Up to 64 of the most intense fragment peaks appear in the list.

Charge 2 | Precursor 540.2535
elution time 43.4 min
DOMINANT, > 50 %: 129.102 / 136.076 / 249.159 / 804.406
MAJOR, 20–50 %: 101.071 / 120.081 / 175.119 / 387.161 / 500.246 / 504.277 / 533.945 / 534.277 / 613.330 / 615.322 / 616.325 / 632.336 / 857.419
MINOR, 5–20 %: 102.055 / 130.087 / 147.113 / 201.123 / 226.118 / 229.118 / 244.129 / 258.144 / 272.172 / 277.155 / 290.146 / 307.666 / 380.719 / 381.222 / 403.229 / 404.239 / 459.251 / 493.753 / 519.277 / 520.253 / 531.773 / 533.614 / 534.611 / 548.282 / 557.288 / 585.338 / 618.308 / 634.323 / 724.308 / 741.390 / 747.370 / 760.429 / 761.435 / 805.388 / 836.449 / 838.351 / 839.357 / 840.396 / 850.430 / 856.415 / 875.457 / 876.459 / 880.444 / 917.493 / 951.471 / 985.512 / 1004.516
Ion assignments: {"y1+": 175.119, "y2+": 272.172, "y4+": 520.253, "y6+": 724.308, "y7+": 838.351, "a2+": 101.071}
Hits:
1. AGLNGM[Oxidation]TM[Oxidation]PR | 0.90
PTMs: oxidation on M6 and oxidation on M8
Monoisotopic mass: 1078.4900 Da
Share of listed intensity explained: 8%
Bond coverage: 5 of 9
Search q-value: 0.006
Neutral mass: 1078.492 Da
Stretches of unproven order: A1-L3, G5-M6, T7-M8
Probably co-isolated: RDDLLQDKQTLDR (3+, m/z 539.28): y2+ 290.146, b3+ 387.161, y3+ 403.229, b4+ 500.246, y4+ 504.277, b5+ 613.330, y5+ 632.336, b6+ 741.390, y6+ 760.429, b7+ 856.415, y7+ 875.457

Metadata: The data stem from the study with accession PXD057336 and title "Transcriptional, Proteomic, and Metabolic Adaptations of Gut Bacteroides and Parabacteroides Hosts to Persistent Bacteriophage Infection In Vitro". Peptides were produced with trypsin as the protease. MS instrument: Orbitrap Exploris 480 | fragmentation: HCD.